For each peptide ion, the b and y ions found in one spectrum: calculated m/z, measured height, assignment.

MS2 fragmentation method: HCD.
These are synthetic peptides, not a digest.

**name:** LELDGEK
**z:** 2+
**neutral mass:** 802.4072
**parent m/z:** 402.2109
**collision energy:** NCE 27
mass,Abund,assignment
147.113,14,y1
243.134,40,b2
276.155,4,y2
333.177,34,y3
448.204,47,y4
561.288,100,y5
690.330,46,y6
//

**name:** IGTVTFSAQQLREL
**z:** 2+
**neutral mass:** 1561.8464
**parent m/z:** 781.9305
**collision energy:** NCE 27
mass,Abund,assignment
132.102,1,y1
171.113,9,b2
261.145,2,y2
272.160,37,b3
371.229,12,b4
417.246,36,y3
472.277,8,b5
530.330,22,y4
546.296,2,y9²⁺
596.820,4,y10²⁺
619.345,6,b6
646.354,3,y11²⁺
651.862,8,b12²⁺
658.388,22,y5
696.878,2,y12²⁺
706.377,2,b7
716.383,15,b13²⁺
725.388,3,y13²⁺
777.414,2,b8
786.447,30,y6
857.484,35,y7
905.473,3,b9
944.516,82,y8
1033.531,4,b10
1091.584,72,y9
1146.615,3,b11
1192.632,100,y10
1291.700,13,y11
1302.716,3,b12
1392.748,3,y12
1431.759,1,b13
1449.770,8,y13
//

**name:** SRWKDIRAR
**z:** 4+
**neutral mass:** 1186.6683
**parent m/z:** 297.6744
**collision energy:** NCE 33
mass,Abund,assignment
175.119,20,y1
201.632,4,y3²⁺
244.140,25,b2
246.156,17,y2
258.174,100,y4²⁺
279.661,1,b4²⁺
315.688,21,y5²⁺
337.174,3,b5²⁺
379.735,6,y6²⁺
393.716,1,b6²⁺
430.220,3,b3
472.775,1,y7²⁺
515.341,1,y4
558.315,2,b4
630.368,1,y5
673.342,1,b5
//

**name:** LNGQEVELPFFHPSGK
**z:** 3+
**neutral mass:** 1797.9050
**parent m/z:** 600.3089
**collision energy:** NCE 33
mass,Abund,assignment
147.113,4,y1
204.134,7,y2
228.134,20,b2
263.143,2,y5²⁺
285.156,14,b3
291.166,8,y3
336.677,2,y6²⁺
388.219,56,y4
410.211,3,y7²⁺
413.214,3,b4
458.737,60,y8²⁺
515.279,9,y9²⁺
525.278,15,y5
542.257,5,b5
579.801,2,y10²⁺
629.335,3,y11²⁺
641.325,3,b6
672.346,22,y6
693.856,2,y12²⁺
770.368,9,b7
786.396,2,y14²⁺
819.415,19,y7
826.907,1,b15²⁺
843.418,2,y15²⁺
883.452,2,b8
916.468,100,y8
1029.552,14,y9
1158.594,14,y10
1257.663,6,y11
1386.705,4,y12
//

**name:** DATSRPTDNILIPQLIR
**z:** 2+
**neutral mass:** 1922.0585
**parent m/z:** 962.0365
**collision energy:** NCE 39
mass,Abund,assignment
175.119,80,y1
187.071,26,b2
288.119,18,b3
288.203,11,y2
375.151,2,b4
401.287,10,y3
479.715,8,b9²⁺
529.346,4,y4
531.252,36,b5
536.257,10,b10²⁺
626.398,100,y5
729.353,24,b7
739.482,23,y6
774.965,5,y13²⁺
818.481,6,y14²⁺
844.380,81,b8
852.567,36,y7
869.005,5,y15²⁺
904.523,77,y16²⁺
958.422,49,b9
965.651,16,y8
1071.506,35,b10
1079.693,88,y9
1184.591,42,b11
1194.720,15,y10
1295.768,11,y11
1297.675,28,b12
1392.821,90,y12
1522.786,4,b14
1635.870,4,b15
1748.954,2,b16
//

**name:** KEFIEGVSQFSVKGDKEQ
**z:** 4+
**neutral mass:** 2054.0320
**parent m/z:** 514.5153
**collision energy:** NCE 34
mass,Abund,assignment
147.076,100,y1
258.145,9,b2
352.682,3,y6²⁺
352.684,3,b6²⁺
389.200,4,y10³⁺
404.214,4,y3
405.213,12,b3
445.733,7,y8²⁺
445.735,7,b8²⁺
493.933,3,b13³⁺
518.297,24,b4
519.267,17,y9²⁺
576.262,15,y5
583.296,11,y10²⁺
583.298,11,b10²⁺
626.812,56,y11²⁺
626.814,56,b11²⁺
676.346,6,y12²⁺
676.348,6,b12²⁺
704.357,37,y6
704.361,37,b6
704.857,13,y13²⁺
769.378,4,y14²⁺
803.426,8,y7
803.430,8,b7
890.458,11,y8
890.462,11,b8
890.467,11,b16²⁺
1037.526,9,y9
//

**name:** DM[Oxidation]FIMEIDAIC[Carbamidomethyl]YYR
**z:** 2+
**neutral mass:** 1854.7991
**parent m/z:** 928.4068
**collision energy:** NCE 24
mass,Abund,assignment
263.070,51,b2
338.182,13,y2
410.138,100,b3
501.246,18,y3
523.222,79,b4
654.263,11,b5
661.276,62,y4
783.305,18,b6
845.397,18,y6
960.424,81,y7
1073.508,64,y8
1202.551,68,y9
1333.592,98,y10
1446.676,16,y11
//

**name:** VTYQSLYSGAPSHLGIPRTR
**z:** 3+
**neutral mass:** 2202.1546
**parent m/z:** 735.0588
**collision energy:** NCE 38
mass,Abund,assignment
175.119,36,y1
201.123,49,b2
276.167,9,y2
350.217,3,y6²⁺
364.187,7,b3
406.759,4,y7²⁺
475.288,14,y8²⁺
492.245,11,b4
518.804,4,y9²⁺
529.320,29,y4
567.331,69,y10²⁺
579.277,6,b5
602.849,15,y11²⁺
631.360,47,y12²⁺
674.876,80,y13²⁺
699.426,21,y6
756.408,93,y14²⁺
781.386,6,b15²⁺
812.510,14,y7
812.950,43,y15²⁺
856.466,100,y16²⁺
920.495,27,y17²⁺
949.569,4,y8
1002.026,18,y18²⁺
1036.601,3,y9
1052.550,6,y19²⁺
1133.654,12,y10
1348.744,4,y13
//

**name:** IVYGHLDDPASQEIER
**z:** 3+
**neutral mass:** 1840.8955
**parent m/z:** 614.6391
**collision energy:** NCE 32
mass,Abund,assignment
175.119,21,y1
209.126,1,y3²⁺
213.160,31,b2
304.162,13,y2
337.677,2,y5²⁺
376.223,1,b3
381.193,4,y6²⁺
417.246,31,y3
433.245,1,b4
457.224,14,b8²⁺
465.238,11,y8²⁺
505.751,7,b9²⁺
522.751,1,y9²⁺
541.269,2,b10²⁺
546.288,51,y4
570.303,10,b5
584.785,2,b11²⁺
636.807,2,y11²⁺
648.815,1,b12²⁺
674.347,35,y5
683.388,6,b6
705.336,16,y12²⁺
713.336,1,b13²⁺
733.847,10,y13²⁺
761.379,100,y6
815.379,28,y14²⁺
832.416,19,y7
834.399,1,b15²⁺
864.913,9,y15²⁺
913.441,70,b8
929.469,41,y8
1010.494,3,b9
1044.496,7,y9
1081.531,10,b10
1159.523,14,y10
1168.563,1,b11
1272.607,11,y11
1296.622,1,b12
1425.664,1,b13
1466.687,1,y13
//

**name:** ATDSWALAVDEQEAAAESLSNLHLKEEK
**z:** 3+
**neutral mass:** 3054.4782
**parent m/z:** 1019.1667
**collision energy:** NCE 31
mass,Abund,assignment
147.113,12,y1
173.092,12,b2
288.119,10,b3
375.151,33,b4
405.198,8,y3
533.293,28,y4
561.230,8,b5
632.267,14,b6
646.377,29,y5
749.399,9,y13²⁺
783.436,43,y6
948.987,9,y17²⁺
1013.508,28,y18²⁺
1071.021,41,y19²⁺
1097.595,37,y9
1120.556,61,y20²⁺
1156.074,100,y21²⁺
1212.616,65,y22²⁺
1248.135,47,y23²⁺
1297.711,45,y11
1426.754,37,y12
1497.791,40,y13
1568.828,34,y14
1639.865,36,y15
1768.908,10,y16
//

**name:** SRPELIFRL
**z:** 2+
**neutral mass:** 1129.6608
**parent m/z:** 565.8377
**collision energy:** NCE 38
mass,Abund,assignment
132.102,4,y1
244.140,48,b2
288.203,4,y2
292.164,1,b5²⁺
341.193,3,b3
348.706,1,b6²⁺
422.240,1,b7²⁺
435.271,15,y3
444.271,19,y7²⁺
470.236,24,b4
500.290,19,b8²⁺
522.322,5,y8²⁺
548.355,30,y4
583.320,42,b5
661.440,35,y5
696.404,46,b6
790.482,18,y6
843.472,16,b7
887.535,100,y7
//

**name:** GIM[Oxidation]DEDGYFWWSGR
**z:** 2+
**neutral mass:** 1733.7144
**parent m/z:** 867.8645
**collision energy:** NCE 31
mass,Abund,assignment
171.113,32,b2
175.119,20,y1
232.140,20,y2
318.148,22,b3
319.172,84,y3
505.252,100,y4
691.331,78,y5
838.399,91,y6
1001.463,22,y7
1058.484,71,y8
1173.511,67,y9
1302.554,26,y10
1417.581,44,y11
//

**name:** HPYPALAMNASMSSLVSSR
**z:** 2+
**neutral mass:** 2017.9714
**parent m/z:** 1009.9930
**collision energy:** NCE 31
mass,Abund,assignment
175.119,8,y1
235.119,52,b2
262.151,8,y2
349.183,4,y3
398.182,16,b3
448.251,3,y4
566.272,2,b5
648.367,11,y6
735.400,4,y7
811.405,17,y16²⁺
866.440,6,y8
892.937,15,y17²⁺
941.464,6,y18²⁺
953.472,11,y9
1024.509,9,y10
1138.552,18,y11
1269.593,18,y12
1340.630,23,y13
1453.714,11,y14
1524.751,6,y15
1621.804,100,y16
1784.867,32,y17
1881.920,8,y18
//

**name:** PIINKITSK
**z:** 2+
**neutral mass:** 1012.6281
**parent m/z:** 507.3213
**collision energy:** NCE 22
mass,Abund,assignment
147.113,19,y1
211.144,58,b2
234.145,11,y2
324.228,8,b3
335.193,8,y3
402.253,12,y7²⁺
448.277,10,y4
458.795,13,y8²⁺
566.366,6,b5
690.414,23,y6
780.498,6,b7
803.499,100,y7
916.583,12,y8
//